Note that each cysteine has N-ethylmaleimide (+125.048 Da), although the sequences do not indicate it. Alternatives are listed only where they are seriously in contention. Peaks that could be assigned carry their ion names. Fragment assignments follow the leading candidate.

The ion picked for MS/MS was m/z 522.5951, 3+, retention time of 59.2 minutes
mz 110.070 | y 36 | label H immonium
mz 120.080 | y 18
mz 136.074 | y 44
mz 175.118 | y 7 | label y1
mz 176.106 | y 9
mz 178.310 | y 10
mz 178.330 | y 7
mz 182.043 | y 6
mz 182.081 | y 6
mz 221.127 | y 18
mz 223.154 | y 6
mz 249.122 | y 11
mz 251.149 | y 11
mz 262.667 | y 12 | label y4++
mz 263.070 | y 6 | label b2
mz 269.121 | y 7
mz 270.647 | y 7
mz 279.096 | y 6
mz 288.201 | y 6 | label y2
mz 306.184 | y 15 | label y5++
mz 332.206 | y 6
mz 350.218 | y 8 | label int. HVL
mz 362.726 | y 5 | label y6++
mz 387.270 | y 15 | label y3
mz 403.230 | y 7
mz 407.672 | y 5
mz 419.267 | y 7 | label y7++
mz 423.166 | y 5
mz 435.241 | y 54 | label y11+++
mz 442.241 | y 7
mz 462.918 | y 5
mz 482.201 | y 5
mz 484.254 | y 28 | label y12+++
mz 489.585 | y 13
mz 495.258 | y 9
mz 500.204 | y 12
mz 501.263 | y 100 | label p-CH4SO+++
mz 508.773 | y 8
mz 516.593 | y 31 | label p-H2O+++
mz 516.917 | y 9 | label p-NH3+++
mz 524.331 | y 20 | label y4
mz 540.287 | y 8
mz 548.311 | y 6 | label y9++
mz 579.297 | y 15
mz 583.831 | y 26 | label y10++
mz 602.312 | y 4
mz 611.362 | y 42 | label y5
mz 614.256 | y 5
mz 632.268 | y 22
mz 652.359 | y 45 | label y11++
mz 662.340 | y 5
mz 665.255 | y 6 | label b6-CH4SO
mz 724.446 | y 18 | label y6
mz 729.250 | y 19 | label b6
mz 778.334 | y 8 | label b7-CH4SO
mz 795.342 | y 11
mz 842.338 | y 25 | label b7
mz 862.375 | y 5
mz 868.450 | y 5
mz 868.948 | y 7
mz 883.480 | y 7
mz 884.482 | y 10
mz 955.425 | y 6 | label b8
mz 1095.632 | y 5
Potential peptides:
1) DM(ox)HAEELLSHVLR: confident, 99%
Theoretical neutral mass: 1564.7668 Da
Backbone bonds with an ion: 11 of 12
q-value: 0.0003
Order taken from the database: none

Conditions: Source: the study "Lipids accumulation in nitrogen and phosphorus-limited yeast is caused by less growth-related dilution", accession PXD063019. Species in the dataset: Yarrowia lipolytica and Rhodotorula toruloides. Recorded for this sample: strain: IFO0880; material: cells; method: label-free data-dependent acquisition, Orbitrap Fusion Lumos. Proteins were cut into peptides with trypsin. The fragments were produced by HCD.